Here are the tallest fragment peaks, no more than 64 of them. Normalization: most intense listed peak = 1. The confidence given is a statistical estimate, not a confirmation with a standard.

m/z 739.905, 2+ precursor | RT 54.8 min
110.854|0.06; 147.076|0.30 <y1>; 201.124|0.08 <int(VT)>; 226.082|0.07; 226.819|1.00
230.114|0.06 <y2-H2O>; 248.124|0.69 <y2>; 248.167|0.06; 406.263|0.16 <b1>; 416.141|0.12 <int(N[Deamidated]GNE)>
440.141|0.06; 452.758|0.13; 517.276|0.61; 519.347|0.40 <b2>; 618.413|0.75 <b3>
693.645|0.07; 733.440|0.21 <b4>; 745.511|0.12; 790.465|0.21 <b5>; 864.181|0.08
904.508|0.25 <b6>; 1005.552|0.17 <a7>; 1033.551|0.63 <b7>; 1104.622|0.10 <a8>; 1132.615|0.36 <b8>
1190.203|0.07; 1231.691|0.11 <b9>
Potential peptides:
1. [TMTpro]-TIVN[Deamidated]GNEVVTQ	99%
Elemental formula: C57[13C]7H108N14[15N]2O23
Calculated monoisotopic mass: 1477.7949 Da
Explained intensity: 66%
Bonds covered: 10 of 10
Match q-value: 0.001
Order taken from the database: none

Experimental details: The digesting enzyme was trypsin. The peptides were measured on Orbitrap Fusion Lumos.